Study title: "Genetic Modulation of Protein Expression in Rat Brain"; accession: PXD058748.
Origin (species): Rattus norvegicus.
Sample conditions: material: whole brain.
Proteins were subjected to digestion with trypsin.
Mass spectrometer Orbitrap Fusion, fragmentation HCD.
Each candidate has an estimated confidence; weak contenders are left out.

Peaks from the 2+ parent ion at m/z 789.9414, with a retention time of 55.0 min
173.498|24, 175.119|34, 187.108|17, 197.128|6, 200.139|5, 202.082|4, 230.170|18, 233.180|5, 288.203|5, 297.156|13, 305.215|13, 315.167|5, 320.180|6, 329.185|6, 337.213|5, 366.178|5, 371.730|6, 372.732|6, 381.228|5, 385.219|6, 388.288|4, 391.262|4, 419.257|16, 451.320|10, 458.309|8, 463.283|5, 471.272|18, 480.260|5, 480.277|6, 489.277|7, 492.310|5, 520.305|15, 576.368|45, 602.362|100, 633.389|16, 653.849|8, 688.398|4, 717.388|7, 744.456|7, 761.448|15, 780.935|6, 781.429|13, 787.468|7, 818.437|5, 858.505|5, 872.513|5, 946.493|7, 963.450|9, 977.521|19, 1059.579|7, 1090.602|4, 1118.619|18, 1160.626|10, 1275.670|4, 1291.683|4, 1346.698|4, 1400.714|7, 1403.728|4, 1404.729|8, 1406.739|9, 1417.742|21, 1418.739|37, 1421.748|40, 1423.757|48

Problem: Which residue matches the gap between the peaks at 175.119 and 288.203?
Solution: gap=113.084; residue=leucine or isoleucine (L/I); residue mass=113.084

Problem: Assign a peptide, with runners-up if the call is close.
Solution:
* [TMTpro]-NTLQTDLSNIR, probability 99%

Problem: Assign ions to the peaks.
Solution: y5 602.362, y1 175.119, b6 977.521, y4-H2O 471.272, b3 633.389, b1 419.257, b2 520.305, b4 761.448, internal LSN-H2O 297.156, intact tag 305.215, parent-NH3^2 781.429, y10 1160.626, y9 1059.579, y8 946.493, y4 489.277, y6 717.388, y3-NH3 385.219, parent-H2O^2 780.935, y2 288.203, a2 492.310, internal LSN 315.167, y7 818.437, b9 1291.683, a1 391.262, b7 1090.602, internal SN 202.082

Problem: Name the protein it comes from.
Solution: Immunity-related GTPase family M protein (Irgm, Q6AYC2), residues 248 to 258.

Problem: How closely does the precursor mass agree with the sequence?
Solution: Error -1.0 ppm vs. calculated m/z 789.9422.